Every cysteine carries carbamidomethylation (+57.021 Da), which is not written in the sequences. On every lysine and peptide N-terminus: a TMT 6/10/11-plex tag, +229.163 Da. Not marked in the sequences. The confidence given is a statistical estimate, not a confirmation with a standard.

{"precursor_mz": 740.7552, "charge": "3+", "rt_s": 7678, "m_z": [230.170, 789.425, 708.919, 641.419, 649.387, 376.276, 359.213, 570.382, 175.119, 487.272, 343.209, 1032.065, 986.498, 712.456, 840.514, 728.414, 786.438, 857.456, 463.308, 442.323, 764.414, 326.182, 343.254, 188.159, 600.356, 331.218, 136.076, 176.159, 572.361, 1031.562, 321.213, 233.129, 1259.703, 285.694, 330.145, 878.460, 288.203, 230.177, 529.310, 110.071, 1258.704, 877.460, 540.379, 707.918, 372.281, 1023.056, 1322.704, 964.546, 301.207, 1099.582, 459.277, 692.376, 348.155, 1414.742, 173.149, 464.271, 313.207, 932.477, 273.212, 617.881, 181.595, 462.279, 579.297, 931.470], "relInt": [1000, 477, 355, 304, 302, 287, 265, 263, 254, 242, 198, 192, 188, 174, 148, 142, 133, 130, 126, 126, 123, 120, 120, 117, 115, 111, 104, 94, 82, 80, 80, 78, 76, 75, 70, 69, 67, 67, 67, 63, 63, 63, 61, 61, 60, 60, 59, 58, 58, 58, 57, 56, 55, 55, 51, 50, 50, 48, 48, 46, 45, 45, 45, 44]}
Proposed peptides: {"EQLQEEIKDWSK": 0.99}
Modifications: only the fixed ones | Theoretical neutral mass: 2219.2406 Da | Matched intensity: 41% | Cleavages seen: 11 of 11 | Observed mass: 2219.244 Da
Peaks accounted for: {"376.276": "y1", "463.308": "y2", "649.387": "y3", "764.414": "y4", "617.881": "y6 2+", "359.213": "b1", "487.272": "b2", "600.356": "b3", "728.414": "b4", "857.456": "b5", "986.498": "b6", "1099.582": "b7", "786.438": "b9 2+", "331.218": "a1", "459.277": "a2", "572.361": "a3", "230.170": "tag ion"}
Likely also present: LVQAAQM(ox)LQSDPYSVPAR, 3+, precursor 740.40. Ions: y1 175.119, y3 343.209, b2 442.323, y5 529.310, b3 570.382, b4 641.419, y6 692.376, b5 712.456, y7 789.425, b6 840.514

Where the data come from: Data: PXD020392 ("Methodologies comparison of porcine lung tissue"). This one is from Sus scrofa domesticus. Recorded for this sample: material: lung tissue; tmt mix: control and hydrogen sulfide inhalation lung samples; fraction: fraction 4. Enzyme: trypsin. The measurements used Orbitrap Fusion Lumos as the mass spectrometer and HCD for fragmentation.